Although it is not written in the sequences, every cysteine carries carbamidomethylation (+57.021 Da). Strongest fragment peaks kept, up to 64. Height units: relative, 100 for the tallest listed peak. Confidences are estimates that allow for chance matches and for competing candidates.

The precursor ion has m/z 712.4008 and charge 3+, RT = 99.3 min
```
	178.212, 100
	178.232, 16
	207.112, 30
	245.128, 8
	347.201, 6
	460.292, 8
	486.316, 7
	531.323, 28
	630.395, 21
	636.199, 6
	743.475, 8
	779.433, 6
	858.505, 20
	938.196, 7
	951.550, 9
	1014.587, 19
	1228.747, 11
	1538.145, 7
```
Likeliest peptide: SFPFVSK[GG]TLGVDLVALATR (90%)
Modifications: a diglycine remnant of ubiquitin on K7
Theoretical neutral mass: 2134.1786 Da
Intensity explained: 50%
Bonds covered: 8 of 18
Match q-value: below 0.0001
Organism: Homo sapiens
Measured neutral mass: 2134.181 Da
Marked peaks:
207.112  a2
245.128  int. FP
347.201  y3
460.292  y4
531.323  y5
630.395  y6
743.475  y7
858.505  y8
1014.587  y10
1228.747  y12

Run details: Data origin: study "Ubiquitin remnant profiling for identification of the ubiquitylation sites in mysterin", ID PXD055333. Organism of origin: Homo sapiens. enzyme=trypsin. Peptides were fragmented with HCD and the spectra were recorded on Orbitrap Fusion Lumos.